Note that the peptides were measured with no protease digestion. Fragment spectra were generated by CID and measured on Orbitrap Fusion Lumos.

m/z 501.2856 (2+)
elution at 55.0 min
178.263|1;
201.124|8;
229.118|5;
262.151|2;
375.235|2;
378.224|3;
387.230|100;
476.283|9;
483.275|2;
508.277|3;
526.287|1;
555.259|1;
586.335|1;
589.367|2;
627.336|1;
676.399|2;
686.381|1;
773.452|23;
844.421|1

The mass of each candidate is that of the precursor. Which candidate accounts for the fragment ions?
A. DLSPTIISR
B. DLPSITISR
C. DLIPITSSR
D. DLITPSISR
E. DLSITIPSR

DLPSITISR, labeled B. How many b and y ions match? 7 for A, 10 for B, 4 for C, 6 for D and 4 for E.

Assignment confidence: very strong, 99%
Identified fragments: y7(2+) at 387.230, y7 at 773.452, y4 at 476.283, a2 at 201.124, b2 at 229.118, b5-H2O at 508.277, y7-H2O(2+) at 378.224, y6 at 676.399, y3 at 375.235, y5 at 589.367, y2 at 262.151, b5 at 526.287, b6 at 627.336